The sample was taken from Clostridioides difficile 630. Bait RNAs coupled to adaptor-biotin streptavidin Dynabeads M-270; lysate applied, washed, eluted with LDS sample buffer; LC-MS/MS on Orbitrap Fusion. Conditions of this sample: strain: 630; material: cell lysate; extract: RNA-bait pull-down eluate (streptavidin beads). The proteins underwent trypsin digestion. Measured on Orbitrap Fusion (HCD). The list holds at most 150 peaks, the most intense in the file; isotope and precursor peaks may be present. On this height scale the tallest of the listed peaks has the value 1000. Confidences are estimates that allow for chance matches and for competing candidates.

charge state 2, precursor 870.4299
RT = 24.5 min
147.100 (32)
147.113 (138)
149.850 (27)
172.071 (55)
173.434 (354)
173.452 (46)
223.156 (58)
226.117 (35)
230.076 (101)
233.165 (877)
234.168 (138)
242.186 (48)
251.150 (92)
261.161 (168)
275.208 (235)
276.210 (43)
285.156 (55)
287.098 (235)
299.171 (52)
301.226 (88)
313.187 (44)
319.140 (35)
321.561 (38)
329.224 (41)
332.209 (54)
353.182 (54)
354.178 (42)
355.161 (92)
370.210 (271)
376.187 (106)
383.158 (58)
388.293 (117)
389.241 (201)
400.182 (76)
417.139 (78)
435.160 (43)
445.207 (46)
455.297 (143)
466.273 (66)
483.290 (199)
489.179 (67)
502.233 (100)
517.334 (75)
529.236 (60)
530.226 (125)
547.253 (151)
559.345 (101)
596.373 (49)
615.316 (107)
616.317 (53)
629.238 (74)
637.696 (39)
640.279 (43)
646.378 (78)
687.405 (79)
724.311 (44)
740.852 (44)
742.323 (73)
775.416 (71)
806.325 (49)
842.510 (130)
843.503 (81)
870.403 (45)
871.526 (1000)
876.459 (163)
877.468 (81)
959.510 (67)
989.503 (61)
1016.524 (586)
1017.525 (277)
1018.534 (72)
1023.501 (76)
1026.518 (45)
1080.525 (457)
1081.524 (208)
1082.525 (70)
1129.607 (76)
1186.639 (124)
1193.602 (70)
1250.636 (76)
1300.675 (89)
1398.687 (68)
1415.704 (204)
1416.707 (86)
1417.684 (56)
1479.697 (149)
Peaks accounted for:
* 147.113 = y1+ +K
* 275.208 = y2+ +K
* 388.293 = y3+ +I
* 517.334 = y4+ +E
* 646.378 = y5+ +E
* 775.416 = y6+ +E
* 876.459 = y7+ +T
* 1023.501 = y8+ +M[Oxidation]
* 1080.525 = y9+ +G
* 1193.602 = y10+ +I
* 1250.636 = y11+ +G
* 1479.697 = y13+ +DN
* 261.161 = b2+ +FI
* 376.187 = b3+ +D
* 547.253 = b5+ +NG
* 959.510 = y8-CH4SO+
* 1016.524 = y9-CH4SO+
* 1129.607 = y10-CH4SO+
* 1300.675 = y12-CH4SO+
* 1415.704 = y13-CH4SO+
* 529.236 = b5-H2O+
* 530.226 = b5-NH3+
* 233.165 = a2+
* 285.156 = internal-NGI
* 287.098 = internal-DNG
* 400.182 = internal-IDNG
* 489.179 = internal-TEEE
* 234.168 = a2+ iso1
* 276.210 = y2+ iso1
* 877.468 = y7+ iso1
* 1017.525 = y9-CH4SO+ iso1
* 1018.534 = y9-CH4SO+ iso2
* 1081.524 = y9+ iso1
* 1082.525 = y9+ iso2
* 1416.707 = y13-CH4SO+ iso1
Sequence: FIDNGIGM[Oxidation]TEEEIKK
How sure: near certain
Formula: C75H122N18O27S
Monoisotopic mass: 1738.8448 Da
Mass error: +0.3 ppm
Bond coverage: 13 of 14
Protein match: Heat shock protein 90 (Heat shock protein HtpG)(High temperature protein G) (htpG, Q18D10)
Protein's organism: Clostridioides difficile
Precursor neutral mass: 1738.845 Da